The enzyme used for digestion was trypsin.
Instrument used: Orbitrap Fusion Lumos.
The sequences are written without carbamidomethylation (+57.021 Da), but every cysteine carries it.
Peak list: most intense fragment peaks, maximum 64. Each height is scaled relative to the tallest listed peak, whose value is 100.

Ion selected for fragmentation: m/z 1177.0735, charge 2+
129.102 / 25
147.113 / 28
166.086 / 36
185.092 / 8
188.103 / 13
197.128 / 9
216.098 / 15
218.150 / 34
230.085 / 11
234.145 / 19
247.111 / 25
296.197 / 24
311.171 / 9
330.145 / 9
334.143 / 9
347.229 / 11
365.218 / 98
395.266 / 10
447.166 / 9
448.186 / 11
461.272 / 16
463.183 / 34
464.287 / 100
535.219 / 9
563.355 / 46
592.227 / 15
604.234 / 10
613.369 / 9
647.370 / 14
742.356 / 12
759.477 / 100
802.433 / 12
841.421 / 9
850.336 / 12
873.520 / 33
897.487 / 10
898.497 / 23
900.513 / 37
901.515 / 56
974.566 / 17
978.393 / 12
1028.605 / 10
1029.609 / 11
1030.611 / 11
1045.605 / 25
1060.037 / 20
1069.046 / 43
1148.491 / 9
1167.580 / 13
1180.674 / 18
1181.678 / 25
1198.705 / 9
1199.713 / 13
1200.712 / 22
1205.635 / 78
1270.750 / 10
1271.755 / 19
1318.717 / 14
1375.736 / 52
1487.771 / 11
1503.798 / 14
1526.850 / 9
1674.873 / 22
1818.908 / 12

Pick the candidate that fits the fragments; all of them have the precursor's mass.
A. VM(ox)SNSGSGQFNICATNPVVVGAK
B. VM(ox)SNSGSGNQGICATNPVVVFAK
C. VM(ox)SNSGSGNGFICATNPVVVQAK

It is B, VM(ox)SNSGSGNQGICATNPVVVFAK. Totals of matched b and y ions: 8 for A, 22 for B and 10 for C.

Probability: 90%
Ions assigned:
- 129.102: y1-H2O
- 147.113: y1
- 188.103: int. TN-CO
- 197.128: int. PV
- 216.098: int. TN
- 218.150: y2
- 247.111: b2
- 296.197: int. PVV
- 311.171: int. NPV
- 334.143: b3
- 365.218: y3
- 395.266: int. PVVV
- 447.166: int. CATN
- 448.186: b4
- 464.287: y4
- 535.219: b5
- 563.355: y5
- 613.369: int. PVVVFA
- 759.477: y7
- 850.336: b9
- 873.520: y8
- 974.566: y9
- 978.393: b10
- 1045.605: y10
- 1148.491: b12
- 1205.635: y11
- 1318.717: y12
- 1375.736: y13
- 1503.798: y14
- 1674.873: y16
- 1818.908: y18